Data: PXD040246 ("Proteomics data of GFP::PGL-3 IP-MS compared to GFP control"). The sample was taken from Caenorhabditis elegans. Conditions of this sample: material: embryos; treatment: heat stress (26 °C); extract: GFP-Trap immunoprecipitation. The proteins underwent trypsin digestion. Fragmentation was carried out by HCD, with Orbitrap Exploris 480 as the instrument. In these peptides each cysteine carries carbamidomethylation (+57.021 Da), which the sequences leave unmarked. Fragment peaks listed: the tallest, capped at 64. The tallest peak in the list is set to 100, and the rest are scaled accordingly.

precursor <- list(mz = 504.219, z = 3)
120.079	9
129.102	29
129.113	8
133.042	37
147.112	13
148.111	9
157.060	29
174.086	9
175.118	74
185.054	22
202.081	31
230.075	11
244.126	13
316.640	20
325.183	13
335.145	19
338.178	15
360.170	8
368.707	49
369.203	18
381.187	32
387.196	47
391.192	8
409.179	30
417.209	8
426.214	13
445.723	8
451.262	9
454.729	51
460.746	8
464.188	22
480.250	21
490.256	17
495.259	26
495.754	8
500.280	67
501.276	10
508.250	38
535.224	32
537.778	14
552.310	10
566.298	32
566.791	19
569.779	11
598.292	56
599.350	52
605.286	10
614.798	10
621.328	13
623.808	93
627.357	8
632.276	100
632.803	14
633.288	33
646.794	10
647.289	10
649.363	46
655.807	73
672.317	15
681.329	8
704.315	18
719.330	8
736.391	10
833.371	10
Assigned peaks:
175.118	y1 +R
335.145	y2 +C
464.188	y3 +E
535.224	y4 +A
632.276	y5 +P
316.640	y5(2+)
244.126	b2 +DK
391.192	b3 +F
490.256	b4 +V
605.286	b5 +D
719.330	b6 +N
360.170	b6(2+)
120.079	immonium F
129.113	immonium R
133.042	immonium C(cam)
Suggested sequence: DKFVDNCPAECR
Conf.: 0.99
Modified residues: only the fixed ones
Formula: C61H95N19O22S2
Theoretical neutral mass: 1509.6340 Da
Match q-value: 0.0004
Source protein: Nidogen (nid-1, Q93791)
Order not shown by the fragments: D1-K2